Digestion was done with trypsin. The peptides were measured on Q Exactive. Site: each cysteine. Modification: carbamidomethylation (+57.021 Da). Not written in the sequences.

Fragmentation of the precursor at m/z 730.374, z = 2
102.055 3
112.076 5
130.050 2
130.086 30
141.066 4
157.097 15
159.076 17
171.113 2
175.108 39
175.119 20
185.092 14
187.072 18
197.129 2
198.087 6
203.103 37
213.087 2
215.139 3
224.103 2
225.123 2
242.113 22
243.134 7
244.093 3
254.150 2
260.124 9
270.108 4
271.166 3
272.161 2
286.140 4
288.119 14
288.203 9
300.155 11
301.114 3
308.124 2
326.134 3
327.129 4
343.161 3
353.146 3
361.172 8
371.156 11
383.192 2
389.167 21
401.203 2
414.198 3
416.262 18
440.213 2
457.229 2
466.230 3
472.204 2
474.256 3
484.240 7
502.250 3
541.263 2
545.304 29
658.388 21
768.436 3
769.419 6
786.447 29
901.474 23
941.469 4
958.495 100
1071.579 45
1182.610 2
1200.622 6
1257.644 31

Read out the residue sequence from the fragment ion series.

Precursor neutral mass is 1458.733 Da (m/z 730.374, charge state 2+).

In the y series, reading runs from the C-terminus and begins at water plus a proton (19.018):
y1 175.119: +156.101 = R
y2 288.203: +113.084 = L/I
y3 416.262: +128.059 = Q
y4 545.304: +129.042 = E
y5 658.388: +113.084 = L/I
y6 786.447: +128.059 = Q
y7 901.474: +115.027 = D
y8 958.495: +57.021 = G
y9 1071.579: +113.084 = L/I
y10 1200.622: +129.043 = E
y11 1257.644: +57.022 = G
The last y ion falls 202.10 short of MH+, which corresponds to maybe A + M, or T + T; order not shown

Here is the b series, read from the N-terminus and starting from a proton (1.007):
b2 203.103: +202.096 = maybe A + M, or T + T; order not shown
b3 260.124: +57.021 = G
b4 389.167: +129.043 = E
b5 502.250: +113.083 = L/I

What the steps support is <gap 202.096>GELGDQLEQLR; they leave the rest open. Read L as L or I.

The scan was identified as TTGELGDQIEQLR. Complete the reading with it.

TT accounts for the 202.096 gap (calc. 202.095).
Total: 1458.731 Da calculated, 1458.733 Da from the precursor.

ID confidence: confident
Peak assignments:
958.50: y8
1071.58: y9
175.11: a2
203.10: b2
1257.64: y11
786.45: y6
545.30: y4
901.47: y7
242.11: b3-H2O
658.39: y5
389.17: b4
175.12: y1
416.26: y3
187.07: GE internal
159.08: TG internal
185.09: b2-H2O
288.12: TGE internal
371.16: b4-H2O
300.16: GEL internal
288.20: y2
260.12: b3
361.17: a4
484.24: b5-H2O
243.13: EL internal
1200.62: y10
769.42: y6-NH3
141.07: TG-H2O internal
941.47: y8-NH3
286.14: LGD internal
270.11: TGE-H2O internal
301.11: GDQ internal
414.20: LGDQ internal
474.26: a5
102.06: Imm-E
502.25: b5
215.14: EL-CO internal
768.44: y6-H2O
244.09: DQ internal
401.20: TGEL internal
171.11: LG internal
541.26: b6-H2O
225.12: EL-H2O internal
1182.61: y10-H2O